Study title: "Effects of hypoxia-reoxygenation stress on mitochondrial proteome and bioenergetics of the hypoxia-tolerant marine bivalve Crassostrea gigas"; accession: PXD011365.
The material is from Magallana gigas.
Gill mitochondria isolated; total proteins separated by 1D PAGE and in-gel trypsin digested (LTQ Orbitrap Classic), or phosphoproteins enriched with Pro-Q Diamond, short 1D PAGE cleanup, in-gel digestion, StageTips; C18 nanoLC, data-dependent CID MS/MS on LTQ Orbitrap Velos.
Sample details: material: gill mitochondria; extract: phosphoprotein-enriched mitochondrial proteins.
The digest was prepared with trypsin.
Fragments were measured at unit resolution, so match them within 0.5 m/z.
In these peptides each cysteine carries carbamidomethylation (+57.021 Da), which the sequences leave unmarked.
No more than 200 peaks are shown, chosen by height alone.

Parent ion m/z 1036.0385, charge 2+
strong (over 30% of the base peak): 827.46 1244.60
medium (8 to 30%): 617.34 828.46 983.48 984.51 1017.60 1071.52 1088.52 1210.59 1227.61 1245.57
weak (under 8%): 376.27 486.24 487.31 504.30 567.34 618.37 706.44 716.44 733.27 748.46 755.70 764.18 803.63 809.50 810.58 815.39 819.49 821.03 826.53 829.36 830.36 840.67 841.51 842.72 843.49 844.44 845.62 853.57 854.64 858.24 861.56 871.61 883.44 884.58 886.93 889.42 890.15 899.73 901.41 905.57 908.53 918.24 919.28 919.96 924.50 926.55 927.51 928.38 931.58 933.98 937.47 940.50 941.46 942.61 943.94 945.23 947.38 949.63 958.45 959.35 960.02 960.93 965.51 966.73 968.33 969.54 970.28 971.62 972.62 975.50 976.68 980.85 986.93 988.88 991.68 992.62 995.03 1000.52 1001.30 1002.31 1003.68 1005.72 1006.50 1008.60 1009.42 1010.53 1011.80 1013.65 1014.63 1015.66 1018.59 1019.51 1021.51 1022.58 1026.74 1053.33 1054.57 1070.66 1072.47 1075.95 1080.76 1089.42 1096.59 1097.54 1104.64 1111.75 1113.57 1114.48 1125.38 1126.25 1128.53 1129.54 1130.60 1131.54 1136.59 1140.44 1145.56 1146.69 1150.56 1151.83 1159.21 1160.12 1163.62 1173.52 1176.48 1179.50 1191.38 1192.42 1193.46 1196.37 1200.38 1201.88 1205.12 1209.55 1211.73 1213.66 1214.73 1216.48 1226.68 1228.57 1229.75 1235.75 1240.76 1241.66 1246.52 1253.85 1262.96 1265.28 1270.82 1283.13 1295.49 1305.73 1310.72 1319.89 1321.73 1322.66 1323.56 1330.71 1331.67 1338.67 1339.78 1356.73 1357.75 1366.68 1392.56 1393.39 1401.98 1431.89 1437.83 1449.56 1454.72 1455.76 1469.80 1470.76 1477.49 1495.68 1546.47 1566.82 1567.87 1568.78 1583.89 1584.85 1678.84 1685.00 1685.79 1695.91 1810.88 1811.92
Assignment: CIITNMQNLGVPIIQDGGK, 99%
Modifications: only the fixed ones | Molecular formula: C88H151N25O28S2 | Calculated monoisotopic mass: 2070.0602 Da | Precursor mass error: +1.1 ppm | Cleavages seen: 11 of 18 | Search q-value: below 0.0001 | Order not fixed by the main ion series: C1-T4, P12-I13, D16-K19
Matched peaks: y8 827.46, b11 1244.60, y10 983.48, b11-NH3 1227.61, y8 M+1 828.46, y12 1210.59, b11 M+1 1245.57, y6 617.34, y10 M+1 984.51, b9-NH3 1071.52, b9 1088.52, y11 1096.59, b11-NH3 M+1 1228.57, y13 1338.67, b11-H2O 1226.68, y9 926.55, b8 975.50, y12 M+1 1211.73, b10 1145.56, y14 1469.80, y8-H2O 809.50, b14 1567.87, b13 1454.72, b8-NH3 958.45, b10-NH3 1128.53, b9 M+1 1089.42, y9 M+1 927.51, b9-NH3 M+1 1072.47, y11 M+1 1097.54, y15 1583.89, b6-NH3 716.44, y13 M+1 1339.78, b15 1695.91, y5 504.30, b10-NH3 M+1 1129.54, y15 M+1 1584.85, b8-NH3 M+1 959.35, b10 M+1 1146.69, y6 M+1 618.37, b13 M+1 1455.76, b14 M+1 1568.78, b8 M+1 976.68, y14 M+1 1470.76